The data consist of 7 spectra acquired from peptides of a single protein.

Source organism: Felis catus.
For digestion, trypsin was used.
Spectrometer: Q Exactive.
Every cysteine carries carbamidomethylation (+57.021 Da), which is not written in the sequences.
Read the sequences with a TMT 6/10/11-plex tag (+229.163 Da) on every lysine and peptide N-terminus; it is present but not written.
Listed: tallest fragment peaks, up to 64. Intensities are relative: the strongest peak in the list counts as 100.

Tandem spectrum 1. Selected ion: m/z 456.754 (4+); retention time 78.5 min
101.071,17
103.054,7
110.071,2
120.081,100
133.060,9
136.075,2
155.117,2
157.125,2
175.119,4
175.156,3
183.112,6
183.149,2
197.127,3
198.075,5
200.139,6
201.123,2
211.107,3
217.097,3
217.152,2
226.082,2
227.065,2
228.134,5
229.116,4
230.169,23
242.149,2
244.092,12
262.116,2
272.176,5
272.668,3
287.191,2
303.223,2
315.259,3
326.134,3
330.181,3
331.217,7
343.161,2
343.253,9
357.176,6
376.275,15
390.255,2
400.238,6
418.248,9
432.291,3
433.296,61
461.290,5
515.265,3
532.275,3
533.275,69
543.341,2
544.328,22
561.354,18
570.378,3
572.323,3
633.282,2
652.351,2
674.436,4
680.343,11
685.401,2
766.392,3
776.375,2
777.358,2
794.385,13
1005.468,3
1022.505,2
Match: TSDFNLDQLQGK
Assignment confidence: 0.99
Annotation: 376.28 y1; 433.30 y2; 217.15 y2++; 561.35 y3; 674.44 y4; 331.22 b1; 418.25 b2; 533.28 b3; 680.34 b4; 794.39 b5; 1022.51 b7; 543.34 y3-H2O; 544.33 y3-NH3; 272.67 y3-NH3++; 400.24 b2-H2O; 515.27 b3-H2O; 776.38 b5-H2O; 777.36 b5-NH3; 1005.47 b7-NH3; 303.22 a1; 390.26 a2; 652.35 a4; 766.39 a5; 200.14 int(NL-CO); 201.12 int(LD-CO); 228.13 int(NL); 229.12 int(LD); 242.15 int(QL); 244.09 int(DQ); 262.12 int(FN); 343.16 int(NLD); 357.18 int(LDQ); 101.07 imm. Q; 120.08 imm. F; 230.17 intact tag

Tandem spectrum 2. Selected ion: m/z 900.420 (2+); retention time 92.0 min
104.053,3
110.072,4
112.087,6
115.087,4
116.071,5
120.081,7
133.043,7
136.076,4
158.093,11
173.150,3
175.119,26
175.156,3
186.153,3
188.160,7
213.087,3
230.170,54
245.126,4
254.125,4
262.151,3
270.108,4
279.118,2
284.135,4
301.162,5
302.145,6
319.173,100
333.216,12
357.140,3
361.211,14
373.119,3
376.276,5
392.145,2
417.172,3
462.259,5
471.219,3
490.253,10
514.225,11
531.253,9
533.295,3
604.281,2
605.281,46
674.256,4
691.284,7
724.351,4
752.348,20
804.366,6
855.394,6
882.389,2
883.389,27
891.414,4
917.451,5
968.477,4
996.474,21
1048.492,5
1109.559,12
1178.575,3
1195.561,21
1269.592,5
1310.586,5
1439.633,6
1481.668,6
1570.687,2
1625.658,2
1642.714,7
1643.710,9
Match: MEDFMLLCPDGSR
Assignment confidence: 0.99
Annotation: 175.12 y1; 262.15 y2; 319.17 y3; 531.25 y5; 691.28 y6; 804.37 y7; 917.45 y8; 1048.49 y9; 1195.56 y10; 1310.59 y11; 1439.63 y12; 361.21 b1; 490.25 b2; 605.28 b3; 752.35 b4; 883.39 b5; 996.47 b6; 1109.56 b7; 1269.59 b8; 1481.67 b10; 158.09 y1-NH3; 245.13 y2-NH3; 301.16 y3-H2O; 302.15 y3-NH3; 417.17 y4-NH3; 514.23 y5-NH3; 674.26 y6-NH3; 333.22 a1; 462.26 a2; 724.35 a4; 855.39 a5; 968.48 a6; 891.41 precursor-H2O++; 213.09 int(PD); 270.11 int(PDG); 279.12 int(FM); 357.14 int(PDGS); 373.12 int(CPD); 392.15 int(EDF); 104.05 imm. M; 112.09 imm. R-NH3; 120.08 imm. F; 133.04 imm. C(cam); 230.17 intact tag

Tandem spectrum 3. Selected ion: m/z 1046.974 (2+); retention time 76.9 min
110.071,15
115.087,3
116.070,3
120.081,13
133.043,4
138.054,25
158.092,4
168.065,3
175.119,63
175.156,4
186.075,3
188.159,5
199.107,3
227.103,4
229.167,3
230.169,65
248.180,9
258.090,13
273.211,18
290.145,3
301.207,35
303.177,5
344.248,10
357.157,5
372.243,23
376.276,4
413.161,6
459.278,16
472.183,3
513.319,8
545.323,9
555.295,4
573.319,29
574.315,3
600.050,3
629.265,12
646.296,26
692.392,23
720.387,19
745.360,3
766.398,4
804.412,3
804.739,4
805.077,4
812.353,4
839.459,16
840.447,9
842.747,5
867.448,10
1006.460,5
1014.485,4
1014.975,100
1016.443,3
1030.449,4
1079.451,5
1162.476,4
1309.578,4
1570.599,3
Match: AASNFFM[+15.9949]SSCVPCVDR
Assignment confidence: 0.99
Annotation: 175.12 y1; 290.15 y2; 646.30 y5; 745.36 y6; 1079.45 y9; 301.21 b1; 372.24 b2; 459.28 b3; 573.32 b4; 720.39 b5; 867.45 b6; 1014.49 b7; 158.09 y1-NH3; 629.27 y5-NH3; 273.21 a1; 344.25 a2; 545.32 a4; 692.39 a5; 839.46 a6; 1014.98 precursor-CH4SO++; 258.09 int(PC); 357.16 int(CVP); 472.18 int(PCVD); 120.08 imm. F; 133.04 imm. C(cam); 230.17 intact tag

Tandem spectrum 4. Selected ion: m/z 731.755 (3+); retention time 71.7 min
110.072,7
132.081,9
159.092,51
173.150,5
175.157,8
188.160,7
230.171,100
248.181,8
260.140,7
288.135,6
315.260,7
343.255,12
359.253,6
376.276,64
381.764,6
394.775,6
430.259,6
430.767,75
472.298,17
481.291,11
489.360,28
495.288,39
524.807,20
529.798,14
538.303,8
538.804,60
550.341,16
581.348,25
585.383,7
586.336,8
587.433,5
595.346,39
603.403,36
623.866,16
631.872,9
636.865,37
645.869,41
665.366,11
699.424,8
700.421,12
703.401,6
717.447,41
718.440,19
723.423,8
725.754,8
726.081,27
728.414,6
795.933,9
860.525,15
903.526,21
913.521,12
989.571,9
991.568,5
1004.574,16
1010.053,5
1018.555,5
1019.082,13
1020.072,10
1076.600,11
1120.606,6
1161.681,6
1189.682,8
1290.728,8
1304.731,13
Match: KSADESLTWNNLK
Assignment confidence: 0.99
Annotation: 376.28 y1; 489.36 y2; 603.40 y3; 717.45 y4; 903.53 y5; 1004.57 y6; 587.43 b1; 860.53 b4; 430.77 b4++; 989.57 b5; 495.29 b5++; 1076.60 b6; 538.80 b6++; 1189.68 b7; 595.35 b7++; 1290.73 b8; 645.87 b8++; 795.93 b10++; 359.25 y1-NH3; 700.42 y4-NH3; 529.80 b6-H2O++; 586.34 b7-H2O++; 636.87 b8-H2O++; 725.75 precursor-H2O+++; 726.08 precursor-NH3+++; 260.14 int(TW-CO); 288.14 int(TW); 159.09 imm. W; 230.17 intact tag
Likely co-fragmented peptide: LELNVDSSK/2 at m/z 731.93, with 472.30 b2; 550.34 y3; 585.38 b3; 665.37 y4; 699.42 b4; 913.52 b6; 991.57 y7; 1120.61 y8

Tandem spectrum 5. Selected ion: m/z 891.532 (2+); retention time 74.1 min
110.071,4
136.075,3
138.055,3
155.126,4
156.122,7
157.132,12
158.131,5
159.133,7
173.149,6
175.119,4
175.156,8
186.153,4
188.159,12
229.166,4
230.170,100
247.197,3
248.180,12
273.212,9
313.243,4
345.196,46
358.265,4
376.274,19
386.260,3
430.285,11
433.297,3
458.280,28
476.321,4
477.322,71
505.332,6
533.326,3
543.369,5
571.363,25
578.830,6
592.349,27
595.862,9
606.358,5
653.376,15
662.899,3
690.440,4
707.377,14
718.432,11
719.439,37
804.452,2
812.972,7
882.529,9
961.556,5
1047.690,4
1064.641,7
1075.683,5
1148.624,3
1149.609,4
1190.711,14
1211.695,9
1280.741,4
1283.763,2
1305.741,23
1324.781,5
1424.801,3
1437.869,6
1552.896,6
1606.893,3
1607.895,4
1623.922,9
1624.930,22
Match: DLLFKDDTK
Assignment confidence: 0.99
Annotation: 376.27 y1; 477.32 y2; 592.35 y3; 707.38 y4; 1064.64 y5; 1211.70 y6; 606.36 y6++; 1324.78 y7; 662.90 y7++; 1437.87 y8; 719.44 y8++; 345.20 b1; 458.28 b2; 571.36 b3; 718.43 b4; 1075.68 b5; 1190.71 b6; 595.86 b6++; 1305.74 b7; 653.38 b7++; 358.27 y1-H2O; 430.29 a2; 543.37 a3; 690.44 a4; 1047.69 a5; 882.53 precursor-H2O++; 505.33 int(FK); 230.17 intact tag

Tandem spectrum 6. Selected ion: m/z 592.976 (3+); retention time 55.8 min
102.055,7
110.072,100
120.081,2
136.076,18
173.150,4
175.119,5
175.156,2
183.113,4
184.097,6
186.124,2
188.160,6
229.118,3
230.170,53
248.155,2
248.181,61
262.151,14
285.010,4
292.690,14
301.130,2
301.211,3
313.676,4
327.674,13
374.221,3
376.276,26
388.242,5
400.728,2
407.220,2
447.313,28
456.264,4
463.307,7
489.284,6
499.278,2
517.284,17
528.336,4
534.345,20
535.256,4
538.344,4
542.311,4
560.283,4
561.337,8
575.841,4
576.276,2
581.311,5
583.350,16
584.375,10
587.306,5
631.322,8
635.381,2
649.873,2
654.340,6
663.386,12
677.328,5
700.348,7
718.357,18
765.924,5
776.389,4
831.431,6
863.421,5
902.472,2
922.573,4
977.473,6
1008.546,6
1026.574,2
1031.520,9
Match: WCTVSNHEASK
Assignment confidence: 0.99
Annotation: 376.28 y1; 463.31 y2; 534.35 y3; 663.39 y4; 400.73 y5++; 576.28 b2; 677.33 b3; 776.39 b4; 863.42 b5; 977.47 b6; 587.31 precursor-NH3+++; 102.06 imm. E; 110.07 imm. H; 230.17 intact tag
Likely co-fragmented peptide: ESGGASLAEYHAK/3 at m/z 593.32, with 447.31 y2; 560.28 b4; 584.38 y3; 631.32 b5; 718.36 b6; 902.47 b8; 1031.52 b9

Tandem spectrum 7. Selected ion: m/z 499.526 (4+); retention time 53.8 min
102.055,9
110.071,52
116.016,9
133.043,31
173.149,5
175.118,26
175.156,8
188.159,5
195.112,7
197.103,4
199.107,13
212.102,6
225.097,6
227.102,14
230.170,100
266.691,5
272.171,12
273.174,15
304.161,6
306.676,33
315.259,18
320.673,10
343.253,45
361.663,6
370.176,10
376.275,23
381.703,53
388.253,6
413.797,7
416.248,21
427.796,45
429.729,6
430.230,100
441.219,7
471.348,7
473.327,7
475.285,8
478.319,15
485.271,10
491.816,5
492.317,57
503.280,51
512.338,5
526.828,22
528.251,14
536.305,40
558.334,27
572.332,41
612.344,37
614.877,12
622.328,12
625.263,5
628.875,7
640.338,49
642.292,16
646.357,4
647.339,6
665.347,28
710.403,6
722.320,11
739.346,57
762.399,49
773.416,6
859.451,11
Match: IPGKECIPNSHER
Assignment confidence: 0.99
Annotation: 175.12 y1; 304.16 y2; 441.22 y3; 528.25 y4; 642.29 y5; 739.35 y6; 370.18 y6++; 343.25 b1; 427.80 b4++; 492.32 b5++; 572.33 b6++; 628.88 b7++; 625.26 y5-NH3; 722.32 y6-NH3; 361.66 y6-NH3++; 315.26 a1; 512.34 int(PGK); 647.34 int(KEC); 102.06 imm. E; 110.07 imm. H; 133.04 imm. C(cam); 230.17 intact tag
Likely co-fragmented peptide: WSHPPECK/3 at m/z 500.27, with 376.28 y1; 503.28 b2; 536.31 y2; 640.34 b3; 665.35 y3; 762.40 y4; 859.45 y5

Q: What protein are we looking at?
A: Serotransferrin (TF, A0ABI7XZV6).

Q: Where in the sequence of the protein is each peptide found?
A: WCTVSNHEASK (28-38), TSDFNLDQLQGK (123-134), AASNFFMSSCVPCVDR (168-183), KSADESLTWNNLK (459-471), IPGKECIPNSHER (530-542), MEDFMLLCPDGSR (585-597), DLLFKDDTK (657-665).

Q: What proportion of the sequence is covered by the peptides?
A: Coverage by residue: 87 of 708 (12%).